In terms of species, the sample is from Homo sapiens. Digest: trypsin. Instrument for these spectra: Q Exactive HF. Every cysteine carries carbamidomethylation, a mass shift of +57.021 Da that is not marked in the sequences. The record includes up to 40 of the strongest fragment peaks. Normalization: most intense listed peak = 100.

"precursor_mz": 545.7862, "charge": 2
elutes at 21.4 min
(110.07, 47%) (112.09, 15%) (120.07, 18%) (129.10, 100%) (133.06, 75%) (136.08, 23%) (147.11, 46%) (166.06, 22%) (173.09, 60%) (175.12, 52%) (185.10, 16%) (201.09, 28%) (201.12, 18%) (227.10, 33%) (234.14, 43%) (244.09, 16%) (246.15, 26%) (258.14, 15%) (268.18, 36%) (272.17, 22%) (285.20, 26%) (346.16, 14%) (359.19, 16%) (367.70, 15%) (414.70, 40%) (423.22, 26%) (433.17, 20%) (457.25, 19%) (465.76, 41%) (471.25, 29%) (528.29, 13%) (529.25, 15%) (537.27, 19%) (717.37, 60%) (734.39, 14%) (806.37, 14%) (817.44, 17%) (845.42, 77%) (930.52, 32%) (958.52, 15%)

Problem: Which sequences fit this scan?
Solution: KRPGYDQLN
Posterior probability: 99%

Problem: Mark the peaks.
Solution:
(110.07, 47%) [n/a] (112.09, 15%) [R-NH3 immonium] (120.07, 18%) [n/a] (129.10, 100%) [n/a] (133.06, 75%) [y1] (136.08, 23%) [Y immonium] (147.11, 46%) [n/a] (166.06, 22%) [n/a] (173.09, 60%) [n/a] (175.12, 52%) [n/a] (185.10, 16%) [n/a] (201.09, 28%) [n/a] (201.12, 18%) [n/a] (227.10, 33%) [n/a] (234.14, 43%) [n/a] (244.09, 16%) [n/a] (246.15, 26%) [y2] (258.14, 15%) [n/a] (268.18, 36%) [b2-NH3] (272.17, 22%) [n/a] (285.20, 26%) [b2] (346.16, 14%) [n/a] (359.19, 16%) [b6^2] (367.70, 15%) [n/a] (414.70, 40%) [b7-NH3^2] (423.22, 26%) [b7^2] (433.17, 20%) [int. PGYD] (457.25, 19%) [n/a] (465.76, 41%) [n/a] (471.25, 29%) [b8-NH3^2] (528.29, 13%) [n/a] (529.25, 15%) [n/a] (537.27, 19%) [precursor-NH3^2] (717.37, 60%) [b6] (734.39, 14%) [n/a] (806.37, 14%) [y7] (817.44, 17%) [a7] (845.42, 77%) [b7] (930.52, 32%) [n/a] (958.52, 15%) [n/a]

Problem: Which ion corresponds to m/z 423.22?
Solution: The signal at m/z 423.22 is annotated b7^2: the first 7 residues (KRPGYDQ), charge 2+.

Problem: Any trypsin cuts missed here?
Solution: 1, C-terminal to K1.